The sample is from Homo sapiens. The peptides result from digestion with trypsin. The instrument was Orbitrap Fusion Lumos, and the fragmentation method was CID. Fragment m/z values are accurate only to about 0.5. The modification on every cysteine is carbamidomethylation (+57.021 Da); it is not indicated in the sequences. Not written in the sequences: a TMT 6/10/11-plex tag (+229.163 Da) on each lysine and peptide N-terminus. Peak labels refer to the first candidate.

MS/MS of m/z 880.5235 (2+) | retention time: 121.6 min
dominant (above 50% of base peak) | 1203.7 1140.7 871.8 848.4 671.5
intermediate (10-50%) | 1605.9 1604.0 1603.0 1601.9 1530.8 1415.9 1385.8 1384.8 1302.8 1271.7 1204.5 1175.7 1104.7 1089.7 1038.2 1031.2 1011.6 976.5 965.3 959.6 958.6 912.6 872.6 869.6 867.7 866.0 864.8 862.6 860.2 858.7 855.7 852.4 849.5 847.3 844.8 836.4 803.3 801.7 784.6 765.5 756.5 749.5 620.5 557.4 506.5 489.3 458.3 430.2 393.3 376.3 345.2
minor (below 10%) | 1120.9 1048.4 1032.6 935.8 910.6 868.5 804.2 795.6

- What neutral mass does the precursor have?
  1759.032 Da, the result of (m/z minus 1.00728) times 2.

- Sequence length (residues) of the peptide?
  Peptide length = 11 residues.

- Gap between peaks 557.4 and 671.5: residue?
  Difference 114.1, in line with asparagine (N) (residue mass 114.0).

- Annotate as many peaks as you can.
  376.3	y(1)
489.3	y(2)
620.5	y(3)
749.5	y(4)
848.4	y(5)
976.5	y(6)
1089.7	y(7)
1203.7	y(8)
1302.8	y(9)
1415.9	y(10)
345.2	b(1)
458.3	b(2)
557.4	b(3)
671.5	b(4)
784.6	b(5)
912.6	b(6)
1011.6	b(7)
1140.7	b(8)
1271.7	b(9)
1384.8	b(10)
958.6	y(6)-H2O
430.2	a(2)
756.5	a(5)
871.8	precursor-H2O^2
849.5	y(5) iso1
1204.5	y(8) iso1
1385.8	b(10) iso1

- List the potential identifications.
  DIVNLQVEMIK
Match probability: 0.99